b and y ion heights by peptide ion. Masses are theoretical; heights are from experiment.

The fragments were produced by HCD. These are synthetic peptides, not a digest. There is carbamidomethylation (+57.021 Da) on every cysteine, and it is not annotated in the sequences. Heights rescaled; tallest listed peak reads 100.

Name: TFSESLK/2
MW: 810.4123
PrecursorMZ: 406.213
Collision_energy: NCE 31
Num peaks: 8
147.1128 13 y1
249.1234 9 b2
260.1969 10 y2
347.2289 23 y3
355.6896 2 y6(2+)
476.2715 7 y4
563.3035 100 y5
710.3719 23 y6

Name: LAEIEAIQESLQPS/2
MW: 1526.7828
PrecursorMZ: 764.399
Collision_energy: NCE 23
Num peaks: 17
185.1284 2 b2
203.1026 100 y2
314.1711 4 b3
331.1612 5 y3
427.2551 3 b4
531.2773 1 y5
556.2977 4 b5
627.3348 13 b6
660.3199 2 y6
740.4189 16 b7
788.3785 11 y7
868.4775 6 b8
901.4625 1 y8
997.5201 9 b9
1084.5521 6 b10
1197.6361 4 b11
1325.6947 18 b12

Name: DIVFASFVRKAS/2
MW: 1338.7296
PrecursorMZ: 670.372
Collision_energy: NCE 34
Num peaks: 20
177.0870 1 y2
229.1183 100 b2
305.1819 3 y3
328.1867 53 b3
354.2136 1 y6(2+)
397.7296 5 y7(2+)
433.2481 8 y8(2+)
461.2831 7 y4
475.2551 7 b4
506.7823 24 y9(2+)
546.2922 2 b5
556.3166 21 y10(2+)
560.3515 8 y5
612.8586 1 y11(2+)
617.8508 4 b11(2+)
707.4199 9 y6
794.4519 31 y7
865.4890 38 y8
1012.5574 42 y9
1111.6259 11 y10

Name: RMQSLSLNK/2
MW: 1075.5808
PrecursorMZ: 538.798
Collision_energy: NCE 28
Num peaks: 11
147.1128 50 y1
261.1557 56 y2
374.2398 11 y3
416.2075 11 b3
461.2718 11 y4
503.2395 6 b4
616.3235 33 b5
703.3556 56 b6
789.4465 17 y7
816.4396 100 b7
930.4825 67 b8

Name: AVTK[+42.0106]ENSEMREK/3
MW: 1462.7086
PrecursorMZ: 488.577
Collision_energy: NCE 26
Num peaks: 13
171.1128 11 b2
272.1605 5 b3
282.1521 1 y4(2+)
447.2109 1 y7(2+)
511.7322 5 y8(2+)
563.2970 2 y4
596.7850 12 y9(2+)
647.3088 100 y10(2+)
692.3396 1 y5
696.8430 5 y11(2+)
779.3716 2 y6
893.4146 3 y7
1022.4572 5 y8

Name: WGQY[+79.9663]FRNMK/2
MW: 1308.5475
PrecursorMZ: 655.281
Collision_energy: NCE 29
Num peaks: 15
147.1128 17 y1
244.1080 14 b2
278.1533 10 y2
372.1666 7 b3
392.1962 8 y3
516.7080 13 b7(2+)
533.7307 23 y7(2+)
548.2973 9 y4
562.2413 100 y8(2+)
695.3657 33 y5
918.3658 9 b6
938.3954 50 y6
1032.4087 9 b7
1066.4540 20 y7
1123.4755 83 y8

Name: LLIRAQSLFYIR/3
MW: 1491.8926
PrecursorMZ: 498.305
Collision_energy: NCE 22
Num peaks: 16
227.1754 13 b2
288.2030 2 y2
299.6710 4 y4(2+)
348.2318 2 b6(2+)
391.7478 4 b7(2+)
448.2898 2 b8(2+)
451.2664 9 y3
577.3275 5 y9(2+)
598.3348 24 y4
633.8695 100 y10(2+)
690.4115 24 y11(2+)
695.4563 2 b6
711.4188 3 y5
782.4883 9 b7
798.4509 4 y6
895.5724 4 b8

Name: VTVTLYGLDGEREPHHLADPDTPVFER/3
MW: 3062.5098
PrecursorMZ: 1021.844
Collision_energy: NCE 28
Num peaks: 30
175.1190 13 y1
201.1234 15 b2
401.2395 11 b4
514.3235 2 b5
647.3511 6 y5
698.8464 13 y12(2+)
748.3988 42 y6
767.3759 4 y13(2+)
815.9023 8 y14(2+)
834.4230 9 b15(2+)
902.9525 15 b16(2+)
958.4741 6 y16(2+)
959.4945 13 b17(2+)
960.4785 100 y8
995.0131 6 b18(2+)
1051.5061 23 y18(2+)
1052.5265 40 b19(2+)
1075.5055 9 y9
1109.0197 6 y19(2+)
1146.5426 19 y10
1158.5664 8 b21(2+)
1165.5616 4 y20(2+)
1194.0724 19 y21(2+)
1275.6040 19 y22(2+)
1332.1461 8 y23(2+)
1382.6699 8 y24(2+)
1396.6855 4 y12
1432.2041 4 y25(2+)
1433.7271 8 b13
1667.8387 9 b15

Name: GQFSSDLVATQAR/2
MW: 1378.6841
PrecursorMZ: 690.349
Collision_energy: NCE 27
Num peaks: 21
175.1190 6 y1
186.0873 97 b2
246.1561 10 y2
333.1557 25 b3
374.2146 14 y3
420.1878 8 b4
475.2623 37 y4
507.2198 2 b5
546.2994 100 y5
597.8093 10 y11(2+)
622.2467 4 b6
645.3679 67 y6
661.8386 1 y12(2+)
735.3308 8 b7
758.4519 31 y7
834.3992 8 b8
873.4789 35 y8
905.4363 3 b9
960.5109 56 y9
1047.5430 76 y10
1194.6113 60 y11

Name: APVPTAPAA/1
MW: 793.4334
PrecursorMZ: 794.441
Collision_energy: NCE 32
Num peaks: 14
161.0921 2 y2
169.0972 30 b2
258.1448 100 y3
268.1656 18 b3
329.1819 32 y4
365.2183 6 b4
430.2296 2 y5
466.2660 12 b5
527.2824 91 y6
537.3031 32 b6
626.3508 4 y7
634.3559 2 b7
705.3930 3 b8
723.4036 1 y8

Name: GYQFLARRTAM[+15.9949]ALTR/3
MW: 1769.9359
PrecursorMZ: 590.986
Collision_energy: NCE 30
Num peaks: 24
175.1190 100 y1
221.0921 46 b2
276.1666 6 y2
349.1506 54 b3
389.2507 10 y3
460.2878 35 y4
468.2582 18 y8(2+)
496.2191 13 b4
496.7749 37 b8(2+)
547.2987 16 b9(2+)
581.8273 5 y10(2+)
582.8173 9 b10(2+)
607.3232 10 y5
609.3031 5 b5
638.3693 6 y11(2+)
656.3350 9 b11(2+)
678.3604 13 y6
691.8535 20 b12(2+)
711.9036 8 y12(2+)
748.3956 25 b13(2+)
775.9329 29 y13(2+)
779.4080 8 y7
798.9194 35 b14(2+)
836.4413 4 b7

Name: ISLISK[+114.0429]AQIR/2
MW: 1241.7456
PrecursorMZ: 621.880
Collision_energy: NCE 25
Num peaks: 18
175.1190 11 y1
201.1234 15 b2
288.2030 7 y2
314.2074 22 b3
408.7379 10 y6(2+)
416.2616 10 y3
427.2915 10 b4
465.2800 18 y7(2+)
487.2987 29 y4
521.8220 31 y8(2+)
565.3380 33 y9(2+)
729.4366 20 y5
756.4614 9 b6
816.4686 100 y6
929.5527 41 y7
955.5571 5 b8
1042.6367 10 y8
1129.6688 6 y9

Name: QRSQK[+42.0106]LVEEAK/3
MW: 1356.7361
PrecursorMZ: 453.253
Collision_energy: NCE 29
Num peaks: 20
147.1128 15 y1
218.1499 40 y2
285.1670 5 b2
288.1554 7 y5(2+)
335.6852 44 b5(2+)
344.6974 2 y6(2+)
347.1925 16 y3
372.1990 7 b3
392.2272 7 b6(2+)
429.7502 3 y7(2+)
441.7614 2 b7(2+)
476.2351 51 y4
500.2576 67 b4
575.3035 100 y5
606.3226 6 b10(2+)
615.3461 8 y10(2+)
670.3631 42 b5
688.3876 55 y6
783.4471 14 b6
858.4931 7 y7

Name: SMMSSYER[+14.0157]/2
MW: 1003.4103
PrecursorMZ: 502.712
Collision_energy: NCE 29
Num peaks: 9
189.1346 16 y1
219.0798 38 b2
318.1772 1 y2
350.1203 1 b3
393.6762 1 y6(2+)
481.2405 7 y3
568.2725 21 y4
655.3046 74 y5
786.3451 100 y6